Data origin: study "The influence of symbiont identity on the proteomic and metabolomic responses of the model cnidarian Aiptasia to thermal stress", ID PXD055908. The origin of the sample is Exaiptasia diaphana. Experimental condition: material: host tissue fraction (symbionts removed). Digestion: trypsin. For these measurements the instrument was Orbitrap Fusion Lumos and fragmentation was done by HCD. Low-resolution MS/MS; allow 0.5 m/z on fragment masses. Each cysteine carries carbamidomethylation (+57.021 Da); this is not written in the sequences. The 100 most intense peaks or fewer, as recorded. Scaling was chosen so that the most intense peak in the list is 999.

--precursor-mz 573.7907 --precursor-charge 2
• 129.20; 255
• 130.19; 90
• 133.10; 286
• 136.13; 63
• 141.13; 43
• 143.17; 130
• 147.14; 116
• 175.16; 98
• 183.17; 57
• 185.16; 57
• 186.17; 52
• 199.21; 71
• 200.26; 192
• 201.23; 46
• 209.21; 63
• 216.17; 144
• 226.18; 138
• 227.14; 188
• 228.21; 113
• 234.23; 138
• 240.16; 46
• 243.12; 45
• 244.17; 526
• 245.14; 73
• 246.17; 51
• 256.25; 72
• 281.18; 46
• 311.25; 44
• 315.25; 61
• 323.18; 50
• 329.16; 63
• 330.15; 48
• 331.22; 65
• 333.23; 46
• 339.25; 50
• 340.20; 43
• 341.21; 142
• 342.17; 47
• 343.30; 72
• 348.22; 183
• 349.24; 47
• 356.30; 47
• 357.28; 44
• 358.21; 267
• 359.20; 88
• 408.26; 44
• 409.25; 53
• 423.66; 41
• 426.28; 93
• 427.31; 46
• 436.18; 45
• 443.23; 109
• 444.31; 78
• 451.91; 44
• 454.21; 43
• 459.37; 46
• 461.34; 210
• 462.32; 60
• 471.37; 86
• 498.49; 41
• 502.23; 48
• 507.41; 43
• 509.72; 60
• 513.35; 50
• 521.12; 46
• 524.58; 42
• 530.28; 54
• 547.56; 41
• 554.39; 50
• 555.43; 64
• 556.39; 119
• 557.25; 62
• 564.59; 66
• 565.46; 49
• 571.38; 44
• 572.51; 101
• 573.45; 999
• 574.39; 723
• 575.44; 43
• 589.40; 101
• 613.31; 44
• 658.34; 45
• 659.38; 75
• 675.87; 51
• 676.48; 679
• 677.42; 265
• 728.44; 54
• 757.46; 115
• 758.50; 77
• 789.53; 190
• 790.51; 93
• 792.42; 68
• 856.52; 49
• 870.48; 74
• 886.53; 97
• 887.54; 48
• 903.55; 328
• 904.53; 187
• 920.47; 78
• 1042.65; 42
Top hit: DQNISQLNSK (confidence 0.99)
Theoretical neutral mass: 1145.5677 Da; Precursor mass error: -0.7 ppm; Bond coverage: 8 of 9; Neutral mass: 1145.567 Da; Order not fixed by the main ion series: D1-Q2
Annotated peaks:
676.48  y(6)
244.17  b(2)
903.55  y(8)
358.21  b(3)
677.42  y(6) M+1
129.20  y(1)-18
461.34  y(4)
789.53  y(7)
227.14  b(2)-17
904.53  y(8) M+1
348.22  y(3)
216.17  a(2) or y(2)-18
341.21  b(3)-17
226.18  b(2)-18
234.23  y(2)
147.14  y(1)
589.40  y(5)
886.53  y(8)-17
790.51  y(7) M+1
359.20  b(3) M+1
471.37  b(4)
659.38  y(6)-17
331.22  y(3)-17
462.32  y(4) M+1
530.28  a(5)
887.54  y(8)-17 M+1
571.38  y(5)-18
454.21  b(4)-17